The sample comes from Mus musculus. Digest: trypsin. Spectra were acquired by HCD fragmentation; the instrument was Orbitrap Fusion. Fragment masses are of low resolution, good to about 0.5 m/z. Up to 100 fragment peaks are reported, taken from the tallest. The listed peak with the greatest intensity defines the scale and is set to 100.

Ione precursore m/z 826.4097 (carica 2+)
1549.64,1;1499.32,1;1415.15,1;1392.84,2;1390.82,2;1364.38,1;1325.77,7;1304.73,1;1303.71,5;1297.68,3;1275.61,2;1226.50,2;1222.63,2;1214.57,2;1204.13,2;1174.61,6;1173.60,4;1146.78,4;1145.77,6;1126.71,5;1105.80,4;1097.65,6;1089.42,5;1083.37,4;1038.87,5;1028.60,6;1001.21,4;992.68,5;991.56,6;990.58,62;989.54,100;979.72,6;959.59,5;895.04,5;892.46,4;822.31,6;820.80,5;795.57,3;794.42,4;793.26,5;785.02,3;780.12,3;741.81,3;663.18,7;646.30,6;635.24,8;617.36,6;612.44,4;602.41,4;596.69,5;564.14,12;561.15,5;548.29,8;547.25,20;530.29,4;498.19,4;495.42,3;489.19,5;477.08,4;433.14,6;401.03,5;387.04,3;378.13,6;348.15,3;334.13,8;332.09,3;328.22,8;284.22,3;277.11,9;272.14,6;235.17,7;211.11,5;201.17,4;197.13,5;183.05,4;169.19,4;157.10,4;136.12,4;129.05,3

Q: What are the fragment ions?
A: y1-H2O 157.10; b3 378.13; y3-NH3 433.14; b4-H2O 489.19; y8²⁺ 495.42; y4-NH3 530.29; y4 547.25; y4 13C 548.29; b5 564.14; a6 635.24; y5 646.30; b6 663.18; y6 793.26; y7 892.46; y8 989.54; y8 13C 990.58

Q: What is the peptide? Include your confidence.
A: DDFEGVPVFVPFQR, almost certain

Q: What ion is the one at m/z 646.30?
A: That's y5 at m/z 646.30, in other words the last 5 residues (VPFQR), charge 1+.